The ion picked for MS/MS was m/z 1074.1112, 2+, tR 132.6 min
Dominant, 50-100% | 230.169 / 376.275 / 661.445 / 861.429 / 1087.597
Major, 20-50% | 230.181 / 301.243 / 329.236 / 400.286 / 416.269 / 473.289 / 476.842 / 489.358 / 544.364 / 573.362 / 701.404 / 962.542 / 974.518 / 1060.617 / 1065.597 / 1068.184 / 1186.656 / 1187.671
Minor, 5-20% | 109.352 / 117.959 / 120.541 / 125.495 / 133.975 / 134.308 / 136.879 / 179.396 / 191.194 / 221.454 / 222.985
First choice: (tmt)-VSGVEC(cam)IIVANDATIK(tmt)
Posterior probability: 99%
Modifications: a TMT 6/10/11-plex tag on the N-terminus, carbamidomethylation on C6 and a TMT 6/10/11-plex tag on K16; Molecular formula: C88[13C]8H165N21[15N]2O29S; Theoretical neutral mass: 2146.2073 Da; Backbone bonds with an ion: 11 of 15; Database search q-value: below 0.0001; Protein match: methylcrotonoyl-CoA carboxylase (MCCC2, A0ABI8ABF5); Protein positions: 126-141; Precursor neutral mass: 2146.208 Da
Explained peaks:
230.169: cleaved tag
301.243: a(1)
329.236: b(1)
376.275: y(1)
416.269: b(2)
473.289: b(3)
489.358: y(2)
661.445: y(4)
701.404: b(5)
861.429: b(6)
974.518: b(7)
1060.617: y(8)
1065.597: p-NH3²⁺
1087.597: b(8)
1186.656: b(9)

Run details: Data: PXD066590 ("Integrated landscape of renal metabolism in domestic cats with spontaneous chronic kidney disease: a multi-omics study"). Sample organism: Felis catus. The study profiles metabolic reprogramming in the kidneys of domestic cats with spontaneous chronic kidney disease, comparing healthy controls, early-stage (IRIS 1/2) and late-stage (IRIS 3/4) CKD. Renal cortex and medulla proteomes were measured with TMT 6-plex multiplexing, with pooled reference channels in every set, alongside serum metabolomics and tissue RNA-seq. Sample conditions: material: kidney cortex. Proteins were cut into peptides with trypsin. Mass spectrometer used: Orbitrap Fusion Lumos.